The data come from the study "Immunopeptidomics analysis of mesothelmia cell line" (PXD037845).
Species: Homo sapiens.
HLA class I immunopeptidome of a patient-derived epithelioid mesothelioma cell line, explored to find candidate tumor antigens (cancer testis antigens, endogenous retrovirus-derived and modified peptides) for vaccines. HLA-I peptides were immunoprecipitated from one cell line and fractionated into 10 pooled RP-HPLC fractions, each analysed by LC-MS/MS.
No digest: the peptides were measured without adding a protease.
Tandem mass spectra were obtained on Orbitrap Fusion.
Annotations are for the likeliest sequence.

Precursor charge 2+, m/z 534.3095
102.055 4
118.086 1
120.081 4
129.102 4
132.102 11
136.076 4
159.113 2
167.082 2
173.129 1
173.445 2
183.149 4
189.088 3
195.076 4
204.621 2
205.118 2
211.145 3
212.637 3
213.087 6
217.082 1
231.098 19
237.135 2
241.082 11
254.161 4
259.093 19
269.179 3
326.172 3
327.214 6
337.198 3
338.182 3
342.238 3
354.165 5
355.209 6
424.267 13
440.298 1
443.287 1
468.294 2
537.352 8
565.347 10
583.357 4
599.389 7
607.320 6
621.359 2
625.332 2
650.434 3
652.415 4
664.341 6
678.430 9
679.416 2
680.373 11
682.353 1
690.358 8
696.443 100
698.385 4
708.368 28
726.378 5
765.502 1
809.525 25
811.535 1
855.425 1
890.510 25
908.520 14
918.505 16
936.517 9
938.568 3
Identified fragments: {"y1 +L": 132.10, "y3 +PL": 342.24, "y4 +T": 443.29, "y5 +R": 599.39, "y6 +P": 696.44, "y7 +L": 809.53, "y8 +E": 938.57, "b2 +EE": 259.09, "b5 +LPR": 625.33, "b6 +T": 726.38, "b8 +PL": 936.52, "y6-H2O": 678.43, "y6-NH3": 679.42, "b2-H2O": 241.08, "b3-H2O": 354.17, "b5-H2O": 607.32, "b6-H2O": 708.37, "b8-H2O": 918.51, "a1": 102.06, "a2": 231.10, "a6": 698.39, "a8": 908.52, "LP-CO internal": 183.15, "LP internal": 211.15, "PR internal": 254.16, "PRT-H2O internal": 337.20, "PRT internal": 355.21, "LPRT internal": 468.29, "PRTPL internal": 565.35}
Match: EELPRTPLL, confident
PTMs: none
Elemental formula: C48H82N12O15
Error: +2.0 ppm
Cleavages seen: 7 of 8
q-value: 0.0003
Source protein: Plasma membrane calcium-transporting ATPase 4 (ATP2B4, P23634)
Protein's organism: Homo sapiens